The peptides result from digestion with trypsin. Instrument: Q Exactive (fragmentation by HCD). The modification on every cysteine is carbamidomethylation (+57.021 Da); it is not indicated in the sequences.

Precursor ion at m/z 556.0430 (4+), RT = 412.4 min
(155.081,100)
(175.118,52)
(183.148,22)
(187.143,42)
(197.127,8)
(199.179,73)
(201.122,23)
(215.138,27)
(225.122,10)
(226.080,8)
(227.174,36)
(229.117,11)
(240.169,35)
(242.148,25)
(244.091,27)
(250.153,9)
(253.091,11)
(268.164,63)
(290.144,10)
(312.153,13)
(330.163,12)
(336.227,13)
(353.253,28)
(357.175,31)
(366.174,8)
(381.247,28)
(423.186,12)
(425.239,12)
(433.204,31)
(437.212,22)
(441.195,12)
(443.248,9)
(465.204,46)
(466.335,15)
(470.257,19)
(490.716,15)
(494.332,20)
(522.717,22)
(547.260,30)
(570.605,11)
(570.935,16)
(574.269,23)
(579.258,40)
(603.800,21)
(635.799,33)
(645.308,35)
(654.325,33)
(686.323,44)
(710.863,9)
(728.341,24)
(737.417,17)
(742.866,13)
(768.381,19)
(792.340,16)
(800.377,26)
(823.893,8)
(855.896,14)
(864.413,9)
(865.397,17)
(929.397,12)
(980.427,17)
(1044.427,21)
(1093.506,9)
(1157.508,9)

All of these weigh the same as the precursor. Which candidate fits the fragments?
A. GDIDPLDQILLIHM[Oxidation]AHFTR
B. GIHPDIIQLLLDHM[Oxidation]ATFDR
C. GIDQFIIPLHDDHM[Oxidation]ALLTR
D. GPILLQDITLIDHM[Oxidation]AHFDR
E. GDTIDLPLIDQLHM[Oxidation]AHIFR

Option D. Matched b and y ions per candidate: 1 for A, 3 for B, 1 for C, 22 for D and 1 for E.

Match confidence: 0.99
Peak labels: b2 (155.081); int. IL-28 (199.179); b3 (268.164); y1 (175.118); y7(2+) (465.204); y11(2+) (686.323); int. IT-28 (187.143); y9(2+) (579.258); int. IL (227.174); y5 (645.308); a3 (240.169); y10(2+) (635.799); y11-64(2+) (654.325); y7-64(2+) (433.204); int. LQD (357.175); y9-64(2+) (547.260); b4 (381.247); a4 (353.253); int. IT (215.138); int. QD (244.091); y13(2+) (800.377); int. LQ (242.148); y6-64 (728.341); int. DI-28 (201.122); y4 (574.269); y8(2+) (522.717); y3 (437.212); y8 (1044.427); y10-64(2+) (603.800); b5 (494.332); y13-64(2+) (768.381); int. LLQD (470.257); b7 (737.417); y8-64 (980.427); y7-64 (865.397); y6 (792.340); a5 (466.335); y8-64(2+) (490.716); y14-17(2+) (855.896); int. DIT-18 (312.153); y12(2+) (742.866); y7 (929.397); int. DIT (330.163); int. DH (253.091); int. DI (229.117); y2 (290.144); y12-64(2+) (710.863); y9 (1157.508); int. DITL (443.248); y9-64 (1093.506); b3-18 (250.153); y14(2+) (864.413); int. IT-18 (197.127); int. IDH (366.174)